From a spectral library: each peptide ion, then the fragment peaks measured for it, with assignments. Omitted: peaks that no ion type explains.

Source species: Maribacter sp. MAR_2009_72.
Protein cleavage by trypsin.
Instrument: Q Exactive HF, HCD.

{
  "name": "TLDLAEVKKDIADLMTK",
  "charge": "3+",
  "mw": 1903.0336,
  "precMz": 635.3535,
  "masses": [147.11, 187.14, 197.13, 201.12, 215.14, 229.12, 248.16, 330.17, 492.29, 731.41, 787.94, 845.46, 906.46, 1034.56, 1162.65],
  "heights": [16, 100, 8, 22, 27, 15, 14, 17, 8, 14, 10, 51, 8, 12, 9],
  "annotation": ["y1", "a2", "b2-18", "int. LD-28", "b2", "int. LD", "y2", "b3", "y4", "y13^2", "y14^2", "y15^2", "y8", "y9", "y10"]
}
Probability: 0.99

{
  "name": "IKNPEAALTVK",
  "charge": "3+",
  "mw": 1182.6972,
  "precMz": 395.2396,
  "masses": [84.04, 84.08, 86.10, 87.06, 102.05, 129.10, 130.09, 147.11, 246.18, 347.23, 602.39, 828.47],
  "heights": [3, 18, 100, 3, 3, 28, 8, 12, 4, 5, 7, 4],
  "annotation": ["Imm-E-18", "Imm-K-17", "Imm-L/I", "Imm-N", "Imm-E", "y1-18", "y1-17", "y1", "y2", "y3", "y6", "y8"]
}
Probability: 0.99

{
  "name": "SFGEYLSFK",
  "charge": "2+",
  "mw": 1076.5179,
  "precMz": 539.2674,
  "masses": [84.04, 84.08, 86.10, 102.06, 120.08, 129.10, 130.09, 136.08, 147.11, 173.13, 187.07, 201.12, 205.10, 207.11, 235.11, 292.13, 294.18, 350.14, 381.21, 494.30, 657.36, 786.41, 843.42],
  "heights": [4, 10, 68, 4, 39, 15, 6, 21, 11, 8, 6, 7, 3, 100, 12, 3, 6, 7, 12, 4, 8, 2, 29],
  "annotation": ["Imm-E-18", "Imm-K-17", "Imm-L/I", "Imm-E", "Imm-F", "y1-18", "y1-17", "Imm-Y", "y1", "int. LS-28", "int. GE", "int. LS", "int. FG", "a2", "b2", "b3", "y2", "int. GEY", "y3", "y4", "y5", "y6", "y7"]
}
Probability: 0.99

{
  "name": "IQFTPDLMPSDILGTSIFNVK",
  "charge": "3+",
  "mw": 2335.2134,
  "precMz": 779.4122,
  "masses": [185.09, 213.09, 225.12, 242.15, 246.18, 262.12, 282.11, 300.12, 326.17, 343.20, 360.22, 389.22, 413.20, 457.21, 490.27, 507.29, 526.29, 620.38, 684.34, 685.32, 702.34, 707.41, 797.42, 808.46, 815.43, 847.47, 865.48, 928.46, 946.47, 960.55, 978.56, 1091.66, 1245.59, 1372.74, 1390.76],
  "heights": [9, 14, 8, 37, 8, 8, 26, 66, 31, 9, 18, 10, 23, 14, 16, 25, 12, 12, 9, 7, 12, 20, 10, 17, 18, 15, 100, 18, 30, 8, 51, 8, 13, 14, 22],
  "annotation": ["int. PS", "int. PD", "b2-17", "b2", "y2", "int. FN", "int. PSD-18", "int. PSD", "int. PDL", "y3-17", "y3", "b3", "int. PSDI", "int. PDLM", "b4", "y4", "int. PSDIL", "y5", "b6-18", "b6-17", "b6", "y6", "b7-18", "y7", "b7", "y8-18", "y8", "b8-18", "b8", "y9-18", "y9", "y10", "b11", "y13-18", "y13"]
}
Probability: 0.99